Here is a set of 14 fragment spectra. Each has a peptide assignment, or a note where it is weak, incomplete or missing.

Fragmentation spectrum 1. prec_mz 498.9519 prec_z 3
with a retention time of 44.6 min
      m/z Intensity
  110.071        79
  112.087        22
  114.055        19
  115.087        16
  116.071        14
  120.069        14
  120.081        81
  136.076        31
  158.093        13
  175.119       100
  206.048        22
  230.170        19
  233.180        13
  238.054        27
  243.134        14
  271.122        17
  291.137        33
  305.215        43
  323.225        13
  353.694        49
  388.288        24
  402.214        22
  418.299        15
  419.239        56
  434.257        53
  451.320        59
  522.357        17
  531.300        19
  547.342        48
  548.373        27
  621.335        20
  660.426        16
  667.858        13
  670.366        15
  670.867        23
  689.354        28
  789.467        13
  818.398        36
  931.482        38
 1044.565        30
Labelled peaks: 175.119 (y1); 120.081 (F immonium); 419.239 (y3); 434.257 (b1); 353.694 (y5^2); 547.342 (b2); 305.215 (intact tag); 931.482 (y7-NH3); 818.398 (y6-NH3); 1044.565 (y8-NH3); 689.354 (y5-NH3); 112.087 (R-NH3 immonium); 402.214 (y3-NH3); 531.300 (y8^2); 660.426 (b3); 243.134 (internal-LE); 789.467 (b4); 158.093 (y1-NH3)
Leading candidate: (tmtpro)-ELLEMRPFR (0.99)
Modifications: a TMTpro tag on the N-terminus | Stretches of unproven order: M5-R6, P7-F8

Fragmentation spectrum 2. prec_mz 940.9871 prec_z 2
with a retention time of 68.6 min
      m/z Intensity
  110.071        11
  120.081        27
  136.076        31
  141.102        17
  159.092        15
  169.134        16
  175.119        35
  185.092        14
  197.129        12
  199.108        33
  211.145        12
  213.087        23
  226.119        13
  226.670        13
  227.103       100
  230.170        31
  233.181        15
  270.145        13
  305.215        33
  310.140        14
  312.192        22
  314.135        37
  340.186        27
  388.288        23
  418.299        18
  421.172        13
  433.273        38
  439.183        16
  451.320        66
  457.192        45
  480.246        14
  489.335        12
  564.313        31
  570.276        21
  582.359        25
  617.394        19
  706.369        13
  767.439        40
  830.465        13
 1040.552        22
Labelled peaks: 451.320 (y1); 457.192 (b4); 767.439 (y4); 314.135 (internal-SPE); 305.215 (intact tag); 340.186 (internal-PEI); 582.359 (y2); 213.087 (b2-H2O); 1040.552 (y6); 570.276 (b5); 439.183 (b4-H2O); 159.092 (W immonium); 310.140 (b3-H2O)
Leading candidate: (ac)-TSPEIASLSWGQMK(tmtpro) (0.90)
Modifications: acetylation on the N-terminus and a TMTpro tag on K14 | Stretches of unproven order: T1-E4, A6-L8, S9-W10, G11-Q12

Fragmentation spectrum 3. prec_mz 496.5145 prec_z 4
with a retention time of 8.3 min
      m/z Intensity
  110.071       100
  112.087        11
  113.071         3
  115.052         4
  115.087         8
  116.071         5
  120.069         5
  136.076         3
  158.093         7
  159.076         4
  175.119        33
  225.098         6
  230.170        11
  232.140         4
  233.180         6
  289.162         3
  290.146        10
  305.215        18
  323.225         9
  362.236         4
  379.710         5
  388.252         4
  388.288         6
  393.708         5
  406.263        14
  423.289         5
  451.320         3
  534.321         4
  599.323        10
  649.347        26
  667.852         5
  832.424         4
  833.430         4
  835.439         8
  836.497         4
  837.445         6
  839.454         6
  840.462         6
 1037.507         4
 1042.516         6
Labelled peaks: 110.071 (H immonium); 649.347 (b3); 305.215 (intact tag); 406.263 (b1); 112.087 (R-NH3 immonium); 599.323 (y8^2); 225.098 (internal-HS); 839.454 (b9^2); 667.852 (y9^2); 393.708 (b4^2); 159.076 (y2-H2O); 534.321 (b2)
Leading candidate: (tmtpro)-TQDHSDTRK(tmtpro)ETG (0.90)
Modifications: a TMTpro tag on the N-terminus and a TMTpro tag on K9 | Stretches of unproven order: S5-K9, E10-G12

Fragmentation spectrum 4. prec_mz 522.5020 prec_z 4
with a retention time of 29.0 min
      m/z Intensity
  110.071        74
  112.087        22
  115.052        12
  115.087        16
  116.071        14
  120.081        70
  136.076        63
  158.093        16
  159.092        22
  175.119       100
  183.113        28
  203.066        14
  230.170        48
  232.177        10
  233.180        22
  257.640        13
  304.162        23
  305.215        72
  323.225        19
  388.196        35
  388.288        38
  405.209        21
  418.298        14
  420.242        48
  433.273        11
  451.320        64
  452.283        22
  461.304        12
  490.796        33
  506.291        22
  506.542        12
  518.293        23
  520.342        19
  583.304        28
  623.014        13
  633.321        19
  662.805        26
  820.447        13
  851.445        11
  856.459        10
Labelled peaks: 175.119 (y1); 305.215 (intact tag); 136.076 (Y immonium); 420.242 (b1); 388.196 (y5^2); 583.304 (b2); 304.162 (y2); 112.087 (R-NH3 immonium); 159.092 (W immonium); 158.093 (y1-NH3)
Leading candidate: (tmtpro)-DYVPDRM(ox)DWERER (0.90)
Modifications: a TMTpro tag on the N-terminus and oxidation on M7 | Stretches of unproven order: V3-D8, W9-R11

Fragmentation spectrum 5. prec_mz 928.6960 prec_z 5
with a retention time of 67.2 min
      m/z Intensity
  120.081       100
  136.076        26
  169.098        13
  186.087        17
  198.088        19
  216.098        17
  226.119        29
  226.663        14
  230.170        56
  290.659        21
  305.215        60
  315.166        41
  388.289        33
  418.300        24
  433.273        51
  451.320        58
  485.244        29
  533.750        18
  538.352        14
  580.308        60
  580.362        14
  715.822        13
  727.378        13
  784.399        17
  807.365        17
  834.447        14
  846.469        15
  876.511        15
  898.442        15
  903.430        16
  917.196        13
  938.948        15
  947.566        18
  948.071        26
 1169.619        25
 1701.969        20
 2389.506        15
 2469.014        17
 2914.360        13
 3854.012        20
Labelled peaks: 120.081 (F immonium); 305.215 (intact tag); 580.308 (b2); 433.273 (b1); 315.166 (y3); 948.071 (y11^2 M+1); 947.566 (y11^2); 784.399 (b4); 876.511 (y5); 898.442 (b5); 834.447 (b5-CH4SO); 727.378 (b3)
Leading candidate: (tmtpro)-QM(ox)FGNADMNTFPTFK(tmtpro)FEDPK(tmtpro)FEVIEK(tmtpro)PQA (0.90)
Modifications: a TMTpro tag on the N-terminus, oxidation on M2, a TMTpro tag on K15, a TMTpro tag on K20 and a TMTpro tag on K26 | Stretches of unproven order: A6-D18, P19-I24, E25-K26, P27-A29

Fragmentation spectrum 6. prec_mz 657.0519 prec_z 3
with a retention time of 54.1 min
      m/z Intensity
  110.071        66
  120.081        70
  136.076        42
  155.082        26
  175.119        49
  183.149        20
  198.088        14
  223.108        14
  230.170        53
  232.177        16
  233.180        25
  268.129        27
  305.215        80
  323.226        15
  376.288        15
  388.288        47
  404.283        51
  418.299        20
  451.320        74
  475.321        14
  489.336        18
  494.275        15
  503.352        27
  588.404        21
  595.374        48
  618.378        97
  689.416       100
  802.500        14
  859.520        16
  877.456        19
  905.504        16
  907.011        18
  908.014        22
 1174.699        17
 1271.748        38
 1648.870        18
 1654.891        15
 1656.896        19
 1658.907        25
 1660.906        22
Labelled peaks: 305.215 (intact tag); 451.320 (y1); 877.456 (b5)
Leading candidate: (tmtpro)-EELSNVLAAMRK(tmtpro) (0.60)

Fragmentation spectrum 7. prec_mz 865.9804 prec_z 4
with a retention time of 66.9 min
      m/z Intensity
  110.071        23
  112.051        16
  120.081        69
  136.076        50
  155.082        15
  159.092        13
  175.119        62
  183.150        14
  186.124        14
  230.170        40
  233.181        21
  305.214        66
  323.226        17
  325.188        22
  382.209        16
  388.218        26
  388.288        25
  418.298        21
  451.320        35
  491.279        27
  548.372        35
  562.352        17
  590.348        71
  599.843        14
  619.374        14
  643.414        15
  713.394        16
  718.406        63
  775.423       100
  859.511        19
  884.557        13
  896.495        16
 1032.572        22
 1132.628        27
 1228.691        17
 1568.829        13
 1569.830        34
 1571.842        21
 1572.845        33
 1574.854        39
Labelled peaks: 775.423 (b5); 590.348 (b3); 305.214 (intact tag); 718.406 (b4); 175.119 (y1); 491.279 (b2); 325.188 (internal-PLN); 859.511 (y12^2); 562.352 (a3); 1228.691 (y10); 382.209 (internal-VQGP); 643.414 (y5); 619.374 (internal-EGK(tmtpro)); 884.557 (y7)
Leading candidate: (tmtpro)-EGVQGPLNVSLSEEGK(tmtpro)SQEQILEILR (0.90)
Modifications: a TMTpro tag on the N-terminus and a TMTpro tag on K16 | Stretches of unproven order: E1-G2, P6-E14, G15-K16, S17-E19, Q20-I21, L22-L25

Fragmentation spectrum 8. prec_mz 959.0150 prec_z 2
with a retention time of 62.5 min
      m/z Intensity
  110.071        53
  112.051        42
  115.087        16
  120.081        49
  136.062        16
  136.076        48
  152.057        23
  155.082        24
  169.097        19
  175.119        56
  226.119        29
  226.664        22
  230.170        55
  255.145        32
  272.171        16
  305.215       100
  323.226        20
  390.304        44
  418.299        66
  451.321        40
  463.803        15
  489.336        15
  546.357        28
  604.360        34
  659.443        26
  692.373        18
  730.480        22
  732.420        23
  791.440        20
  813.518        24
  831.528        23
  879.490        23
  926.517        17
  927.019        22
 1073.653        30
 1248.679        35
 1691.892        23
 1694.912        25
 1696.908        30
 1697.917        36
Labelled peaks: 305.215 (intact tag); 418.299 (b1); 390.304 (a1); 1073.653 (b7); 226.119 (internal-AGP); 546.357 (b2); 659.443 (b3); 813.518 (b5-H2O); 831.528 (b5); 730.480 (b4)
Leading candidate: (tmtpro)-LQLATLEAGPGAAGAGSE (0.90); or (tmtpro)-IADQFLGAM(ox)YTLPR as its M+1 isotope (0.05)
More than one peptide fits the precursor and some of the fragments.
Modifications: a TMTpro tag on the N-terminus | Stretches of unproven order: L6-E7, A8-E18

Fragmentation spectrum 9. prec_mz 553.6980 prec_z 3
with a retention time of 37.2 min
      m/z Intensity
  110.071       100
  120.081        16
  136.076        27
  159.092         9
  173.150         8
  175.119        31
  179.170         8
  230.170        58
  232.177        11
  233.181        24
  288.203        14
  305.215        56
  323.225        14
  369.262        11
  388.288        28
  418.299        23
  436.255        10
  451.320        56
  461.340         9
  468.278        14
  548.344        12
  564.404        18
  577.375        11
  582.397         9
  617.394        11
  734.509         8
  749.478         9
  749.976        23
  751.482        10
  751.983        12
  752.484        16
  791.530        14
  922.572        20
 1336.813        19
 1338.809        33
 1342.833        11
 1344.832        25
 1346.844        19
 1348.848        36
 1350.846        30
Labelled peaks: 305.215 (intact tag); 451.320 (y1); 922.572 (y6); 564.404 (y2); 791.530 (y5); 548.344 (b5^2); 369.262 (b1^2); 734.509 (y4)
Leading candidate: (tmtpro)-K(tmtpro)MGGLLK(tmtpro) (0.99)
Modifications: a TMTpro tag on the N-terminus, a TMTpro tag on K1 and a TMTpro tag on K7 | Stretches of unproven order: G4-L5

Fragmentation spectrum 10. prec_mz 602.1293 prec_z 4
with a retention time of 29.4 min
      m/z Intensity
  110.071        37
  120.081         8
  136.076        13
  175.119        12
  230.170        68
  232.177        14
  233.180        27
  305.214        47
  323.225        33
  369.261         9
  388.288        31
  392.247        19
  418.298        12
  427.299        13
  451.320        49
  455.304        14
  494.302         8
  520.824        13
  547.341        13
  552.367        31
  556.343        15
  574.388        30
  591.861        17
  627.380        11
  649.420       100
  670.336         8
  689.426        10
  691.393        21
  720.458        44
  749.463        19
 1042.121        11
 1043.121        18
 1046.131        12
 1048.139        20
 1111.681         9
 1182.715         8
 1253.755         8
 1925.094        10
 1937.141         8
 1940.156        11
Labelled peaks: 649.420 (y3); 451.320 (y1); 305.214 (intact tag); 720.458 (y4); 552.367 (y2); 591.861 (b6^2); 556.343 (b5^2); 455.304 (b3^2); 547.341 (b5-H2O^2); 520.824 (b4^2); 627.380 (b7^2); 1111.681 (b5); 369.261 (b1^2); 1182.715 (b6); 1253.755 (b7)
Leading candidate: (tmtpro)-K(tmtpro)TAMAAAK(tmtpro)APTK(tmtpro) (0.99)
Modifications: a TMTpro tag on the N-terminus, a TMTpro tag on K1, a TMTpro tag on K8 and a TMTpro tag on K12 | Stretches of unproven order: T2-A3

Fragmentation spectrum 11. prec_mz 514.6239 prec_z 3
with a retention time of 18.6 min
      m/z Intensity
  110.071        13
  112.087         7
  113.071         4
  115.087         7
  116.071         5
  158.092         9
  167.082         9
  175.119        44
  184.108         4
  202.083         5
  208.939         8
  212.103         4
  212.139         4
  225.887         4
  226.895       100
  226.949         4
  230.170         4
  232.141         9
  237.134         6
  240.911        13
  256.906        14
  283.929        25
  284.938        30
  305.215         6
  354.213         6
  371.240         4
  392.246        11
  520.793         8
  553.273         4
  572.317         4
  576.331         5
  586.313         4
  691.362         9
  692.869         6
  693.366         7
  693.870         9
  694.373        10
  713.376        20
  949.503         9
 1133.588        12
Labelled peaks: 175.119 (y1); 713.376 (y6); 1133.588 (y10-NH3); 392.246 (b1); 949.503 (y8-NH3); 158.092 (y1-NH3); 520.793 (b7^2); 112.087 (R-NH3 immonium); 354.213 (y3-NH3); 305.215 (intact tag); 576.331 (b3); 371.240 (y3); 586.313 (b8^2)
Leading candidate: (tmtpro)-SPSPRPNMPVR (0.99)
Modifications: a TMTpro tag on the N-terminus | Stretches of unproven order: P2-S3, P4-R5, P6-N7, P9-V10

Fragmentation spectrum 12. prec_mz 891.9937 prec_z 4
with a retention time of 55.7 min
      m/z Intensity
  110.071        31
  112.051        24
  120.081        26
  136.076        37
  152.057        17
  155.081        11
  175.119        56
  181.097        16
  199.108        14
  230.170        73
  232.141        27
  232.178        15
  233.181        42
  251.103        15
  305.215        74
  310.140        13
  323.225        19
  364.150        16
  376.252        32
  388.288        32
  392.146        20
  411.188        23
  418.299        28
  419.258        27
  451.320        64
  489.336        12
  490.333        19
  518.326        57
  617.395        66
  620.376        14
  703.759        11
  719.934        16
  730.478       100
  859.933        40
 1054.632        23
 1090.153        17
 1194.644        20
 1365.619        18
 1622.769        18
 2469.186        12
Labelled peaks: 305.215 (intact tag); 175.119 (y1); 136.076 (Y immonium); 376.252 (b1); 120.081 (F immonium); 1194.644 (y7); 719.934 (b8^2); 620.376 (b3); 489.336 (b2)
Leading candidate: (tmtpro)-ALMTVGK(tmtpro)EPFPTIYVDSQK(tmtpro)ENER (0.90)
Modifications: a TMTpro tag on the N-terminus, a TMTpro tag on K7 and a TMTpro tag on K19 | Stretches of unproven order: T4-E8, P9-D16, S17-E22

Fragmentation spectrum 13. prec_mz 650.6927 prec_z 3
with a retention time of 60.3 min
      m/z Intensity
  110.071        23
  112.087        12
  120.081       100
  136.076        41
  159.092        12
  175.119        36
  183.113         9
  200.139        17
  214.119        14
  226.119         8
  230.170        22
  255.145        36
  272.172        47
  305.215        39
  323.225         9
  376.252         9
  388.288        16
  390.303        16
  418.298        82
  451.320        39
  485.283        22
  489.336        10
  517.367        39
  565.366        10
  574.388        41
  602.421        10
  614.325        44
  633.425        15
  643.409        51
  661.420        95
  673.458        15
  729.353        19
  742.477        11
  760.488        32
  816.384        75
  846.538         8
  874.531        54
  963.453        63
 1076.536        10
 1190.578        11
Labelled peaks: 120.081 (F immonium); 661.420 (b4); 418.298 (b1); 816.384 (y7); 963.453 (y8); 874.531 (b6); 643.409 (b4-H2O); 272.172 (y2); 614.325 (y5); 574.388 (b3); 517.367 (b2); 305.215 (intact tag); 175.119 (y1); 255.145 (y2-NH3); 760.488 (b5); 485.283 (y4); 729.353 (y6); 390.303 (a1); 633.425 (a4); 214.119 (internal-VN); 112.087 (R-NH3 immonium); 742.477 (b5-H2O); 1190.578 (y10); 1076.536 (y9); 846.538 (a6)
Leading candidate: (tmtpro)-LVGSVNLFSDENVPR (0.99)
Modifications: a TMTpro tag on the N-terminus | Stretches of unproven order: N12-V13

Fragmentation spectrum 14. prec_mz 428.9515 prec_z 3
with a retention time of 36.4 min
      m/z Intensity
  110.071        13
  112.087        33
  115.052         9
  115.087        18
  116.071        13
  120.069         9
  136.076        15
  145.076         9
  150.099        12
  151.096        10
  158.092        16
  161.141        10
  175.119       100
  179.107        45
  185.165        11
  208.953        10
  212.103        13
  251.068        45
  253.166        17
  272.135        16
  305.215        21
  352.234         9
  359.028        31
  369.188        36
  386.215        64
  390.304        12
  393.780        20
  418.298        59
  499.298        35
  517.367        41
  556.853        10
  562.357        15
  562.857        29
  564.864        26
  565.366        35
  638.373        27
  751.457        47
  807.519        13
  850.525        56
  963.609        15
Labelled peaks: 175.119 (y1); 386.215 (y3); 418.298 (b1); 850.525 (y7-NH3); 751.457 (y6-NH3); 517.367 (b2); 369.188 (y3-NH3); 499.298 (y4); 112.087 (R-NH3 immonium); 638.373 (y5-NH3); 305.215 (intact tag); 393.780 (b4^2); 158.092 (y1-NH3); 272.135 (y2-NH3); 212.103 (internal-PN); 390.304 (a1)
Leading candidate: (tmtpro)-LVLRIPNR (0.99)
Modifications: a TMTpro tag on the N-terminus | Stretches of unproven order: L3-R4, P6-N7

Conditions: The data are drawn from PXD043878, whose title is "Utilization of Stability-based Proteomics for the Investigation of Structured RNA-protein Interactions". Species: Homo sapiens. Digestion enzyme: trypsin. Which instrument and fragmentation? Orbitrap Exploris 480 and HCD.